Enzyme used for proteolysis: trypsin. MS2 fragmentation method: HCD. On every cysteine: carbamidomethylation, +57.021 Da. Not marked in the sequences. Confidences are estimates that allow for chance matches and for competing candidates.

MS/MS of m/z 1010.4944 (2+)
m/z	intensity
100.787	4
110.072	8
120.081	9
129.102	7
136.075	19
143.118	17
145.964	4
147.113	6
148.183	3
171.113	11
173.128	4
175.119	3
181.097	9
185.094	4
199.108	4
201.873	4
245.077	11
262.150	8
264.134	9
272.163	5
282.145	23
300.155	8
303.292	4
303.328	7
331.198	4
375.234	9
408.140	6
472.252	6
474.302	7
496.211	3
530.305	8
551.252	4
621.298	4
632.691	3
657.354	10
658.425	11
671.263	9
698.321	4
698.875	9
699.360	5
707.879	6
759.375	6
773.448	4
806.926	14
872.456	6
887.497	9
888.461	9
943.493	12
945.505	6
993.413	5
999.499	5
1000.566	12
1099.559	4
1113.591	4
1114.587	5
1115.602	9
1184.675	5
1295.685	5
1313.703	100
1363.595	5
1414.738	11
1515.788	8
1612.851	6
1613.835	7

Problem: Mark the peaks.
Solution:
175.119	y1
262.150	y2
375.234	y3
474.302	y4
658.425	y6
773.448	y7
887.497	y8
1000.566	y9
1115.602	y10
1313.703	y12
657.354	y12++
1414.738	y13
707.879	y13++
1515.788	y14
1612.851	y15
806.926	y15++
888.461	y16++
245.077	b2
408.140	b3
1295.685	y12-H2O
698.875	y13-H2O++
699.360	y13-NH3++
171.113	internal PT-CO
181.097	internal PT-H2O
199.108	internal PT
282.145	internal PTT-H2O
300.155	internal PTT
136.075	imm. Y

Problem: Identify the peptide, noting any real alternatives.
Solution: {"EDYPTTPTDINDALVISR": "firm"}

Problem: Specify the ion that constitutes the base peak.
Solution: m/z 1313.703, ion y12, the last 12 residues (PTDINDALVISR), charge 1+.

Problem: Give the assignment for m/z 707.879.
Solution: The annotation at m/z 707.879 is y13++, which stands for the last 13 residues (TPTDINDALVISR), charge 2+.

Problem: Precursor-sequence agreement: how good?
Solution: Taking 1010.4971 as the calculated m/z, the error equals -2.7 ppm.